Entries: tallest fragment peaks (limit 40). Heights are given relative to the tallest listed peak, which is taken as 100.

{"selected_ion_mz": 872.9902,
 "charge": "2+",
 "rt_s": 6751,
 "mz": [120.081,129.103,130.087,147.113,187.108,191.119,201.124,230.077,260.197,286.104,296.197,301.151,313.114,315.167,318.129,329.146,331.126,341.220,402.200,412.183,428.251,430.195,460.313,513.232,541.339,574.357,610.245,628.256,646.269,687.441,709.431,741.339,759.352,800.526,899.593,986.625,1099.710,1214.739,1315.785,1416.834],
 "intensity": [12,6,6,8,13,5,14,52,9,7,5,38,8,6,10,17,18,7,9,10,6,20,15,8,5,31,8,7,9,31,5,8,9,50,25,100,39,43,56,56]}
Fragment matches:
129.103	y1-H2O
130.087	y1-NH3
147.113	y1
187.108	SV internal
201.124	VT internal
230.077	b3
260.197	y2
301.151	a4
315.167	INS internal
318.129	TTD internal
329.146	b4
341.220	LIN internal
402.200	a5
412.183	b5-H2O
428.251	LINS internal
430.195	b5
460.313	y4
513.232	b6-H2O
574.357	y5
628.256	b7-H2O
646.269	b7
687.441	y6
741.339	b8-H2O
759.352	b8
800.526	y7
899.593	y8
986.625	y9
1099.710	y10
1214.739	y11
1315.785	y12
1416.834	y13
ID: GGN(+0.98)VTTDISVLINSLIK
Estimated confidence: almost certain
Other possibilities: none
PTMs: deamidation on N3
Molecular formula: C76H133N19O27
Error: +2.3 ppm
Share of listed intensity explained: 91%
From protein: Hemicentin-1 (HMCN1, Q96RW7)
Residues: 1550-1566
Protein's organism: Homo sapiens
Residues whose order the peaks leave open: G1-N3, S14-L15

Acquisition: The sample was taken from Homo sapiens. Sample conditions: material: lung tissue; clinical group: adjacent non-malignant lung tissue; method: nanoLC-MS/MS, Q Exactive Plus, data-dependent, label-free. Digestion: trypsin. Which fragmentation method? HCD.